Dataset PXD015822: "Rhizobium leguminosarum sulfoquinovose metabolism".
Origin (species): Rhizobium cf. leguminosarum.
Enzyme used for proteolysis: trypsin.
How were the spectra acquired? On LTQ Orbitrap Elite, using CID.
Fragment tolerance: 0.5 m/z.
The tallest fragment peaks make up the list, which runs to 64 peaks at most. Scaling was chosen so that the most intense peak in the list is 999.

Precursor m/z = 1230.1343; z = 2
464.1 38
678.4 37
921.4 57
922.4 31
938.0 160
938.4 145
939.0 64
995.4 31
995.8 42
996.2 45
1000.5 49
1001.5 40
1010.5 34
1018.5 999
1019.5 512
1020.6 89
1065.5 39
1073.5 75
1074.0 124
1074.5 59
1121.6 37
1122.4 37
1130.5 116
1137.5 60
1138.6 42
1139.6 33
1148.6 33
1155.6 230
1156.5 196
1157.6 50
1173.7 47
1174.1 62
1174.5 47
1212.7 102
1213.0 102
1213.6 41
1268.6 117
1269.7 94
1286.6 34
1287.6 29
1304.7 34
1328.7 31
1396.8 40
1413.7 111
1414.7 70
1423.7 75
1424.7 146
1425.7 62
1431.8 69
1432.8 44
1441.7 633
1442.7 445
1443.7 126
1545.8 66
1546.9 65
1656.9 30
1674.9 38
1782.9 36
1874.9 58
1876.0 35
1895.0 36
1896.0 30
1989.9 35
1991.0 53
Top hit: LSIGVDSNQNYLHPGSVLTSMVK - 99%
PTMs: none
Calculated mass: 2458.2526 Da
Matched intensity: 74%
Bonds covered: 13 of 22
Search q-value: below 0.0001
Neutral mass: 2458.254 Da
Stretches of unproven order: L1-S2, G4-V5, S7-Q9, G15-V17, S20-K23
Fragment annotation:
464.1: y4
678.4: y6
921.4: y9
922.4: y9 13C
938.0: y17(2+)
1010.5: b10-H2O
1018.5: y10
1019.5: y10 13C
1073.5: y20(2+)
1130.5: y21(2+)
1137.5: y11-H2O
1155.6: y11
1156.5: y11 13C
1174.5: b11-NH3
1268.6: y12
1269.7: y12 13C
1286.6: b12-H2O
1304.7: b12
1413.7: y13-H2O or a13
1423.7: b13-H2O
1424.7: b13-NH3
1425.7: b13-NH3 13C
1431.8: y13
1432.8: y13 13C
1441.7: b13
1442.7: b13 13C
1545.8: y14
1546.9: y14 13C
1656.9: y15-NH3
1874.9: y17
1876.0: y17 13C
1895.0: b18
1896.0: b18 13C
1989.9: y18
1991.0: y18 13C